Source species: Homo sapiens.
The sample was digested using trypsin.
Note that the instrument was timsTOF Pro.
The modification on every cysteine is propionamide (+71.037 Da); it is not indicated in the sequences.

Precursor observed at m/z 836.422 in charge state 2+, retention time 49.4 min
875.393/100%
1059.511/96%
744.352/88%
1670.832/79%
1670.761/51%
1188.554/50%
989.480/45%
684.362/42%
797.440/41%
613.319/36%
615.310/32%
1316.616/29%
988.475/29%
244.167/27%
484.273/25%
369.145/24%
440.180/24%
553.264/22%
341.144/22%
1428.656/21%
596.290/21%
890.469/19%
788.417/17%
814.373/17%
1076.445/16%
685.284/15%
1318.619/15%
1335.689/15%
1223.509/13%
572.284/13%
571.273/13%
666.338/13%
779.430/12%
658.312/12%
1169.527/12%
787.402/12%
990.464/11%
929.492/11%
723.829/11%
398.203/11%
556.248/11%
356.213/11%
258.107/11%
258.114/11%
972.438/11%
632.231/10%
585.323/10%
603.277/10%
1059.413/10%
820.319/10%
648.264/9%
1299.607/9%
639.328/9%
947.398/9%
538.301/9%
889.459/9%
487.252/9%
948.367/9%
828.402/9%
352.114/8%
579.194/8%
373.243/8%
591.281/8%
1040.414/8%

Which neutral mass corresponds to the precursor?
By the relation M = (m/z − 1.00728) × 2, M is 1670.829 Da.

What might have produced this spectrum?
1) LLEQEALMEQQDPK (99%)

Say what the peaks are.
244.167,y2
258.107,EQ internal
341.144,QDP internal
356.213,b3
484.273,b4
487.252,y4
585.323,a5
596.290,b5-NH3
613.319,b5
615.310,y5
666.338,b6-H2O
684.362,b6
744.352,y6
779.430,b7-H2O
797.440,b7
875.393,y7
988.475,y8
1059.511,y9
1188.554,y10
1316.616,y11
1428.656,b12

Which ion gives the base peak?
The peak at m/z 875.393 comes from y7, that is, the last 7 residues (MEQQDPK), charge 1+.

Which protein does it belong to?
Formin-like protein 2 (FMNL2, Q96PY5), residues 1002 to 1015.

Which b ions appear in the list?
b3, b4, b5, b6, b7 and b12.

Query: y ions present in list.
y2, y4, y5, y6, y7, y8, y9, y10 and y11.